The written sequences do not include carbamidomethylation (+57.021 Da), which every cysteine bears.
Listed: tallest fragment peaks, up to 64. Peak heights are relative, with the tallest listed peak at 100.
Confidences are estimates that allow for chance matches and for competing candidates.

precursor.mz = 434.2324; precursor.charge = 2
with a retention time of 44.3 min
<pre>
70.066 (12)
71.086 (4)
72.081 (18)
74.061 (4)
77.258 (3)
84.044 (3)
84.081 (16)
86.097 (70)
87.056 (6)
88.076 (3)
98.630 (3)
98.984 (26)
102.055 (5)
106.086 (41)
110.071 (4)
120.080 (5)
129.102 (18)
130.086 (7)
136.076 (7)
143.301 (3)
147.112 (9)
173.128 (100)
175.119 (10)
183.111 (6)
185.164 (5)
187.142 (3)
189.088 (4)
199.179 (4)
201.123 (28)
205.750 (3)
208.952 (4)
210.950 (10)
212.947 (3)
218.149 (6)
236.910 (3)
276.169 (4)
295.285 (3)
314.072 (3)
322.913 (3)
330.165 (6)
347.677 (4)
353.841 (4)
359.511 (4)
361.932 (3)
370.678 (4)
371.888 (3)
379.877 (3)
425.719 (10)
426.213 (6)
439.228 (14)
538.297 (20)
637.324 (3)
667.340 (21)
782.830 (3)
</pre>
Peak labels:
175.12,y1 +R
276.17,y2 +T
439.23,y3 +Y
538.30,y4 +V
667.34,y5 +E
201.12,b2 +SL
330.17,b3 +E
183.11,b2-H2O
173.13,a2
425.72,parent-NH3 2+
72.08,imm(V)
74.06,imm(T)
84.04,imm(E-H2O)
86.10,imm(L/I)
102.06,imm(E)
136.08,imm(Y)
First choice: SLEVYTR
Chance of being right: 0.99
Close rivals: none found
Modifications: none
Elemental formula: C38H62N10O13
Theoretical neutral mass: 866.4498 Da
Precursor mass error: +0.5 ppm
Intensity explained: 56%
Bonds covered: 5 of 6
Source protein: 3-dehydroquinate synthase (aroB, A0ABN3ZE44)
Order taken from the database: S1-L2

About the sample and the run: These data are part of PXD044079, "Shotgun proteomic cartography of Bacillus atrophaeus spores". Sample from Bacillus atrophaeus ATCC 9372. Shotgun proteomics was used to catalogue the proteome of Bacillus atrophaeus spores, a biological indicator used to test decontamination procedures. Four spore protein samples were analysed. Conditions of this sample: strain: ATCC 9372; material: spores; extract: SDS-PAGE single band, trypsin digest. For digestion, trypsin was used. Mass spectrometer used: Q Exactive HF.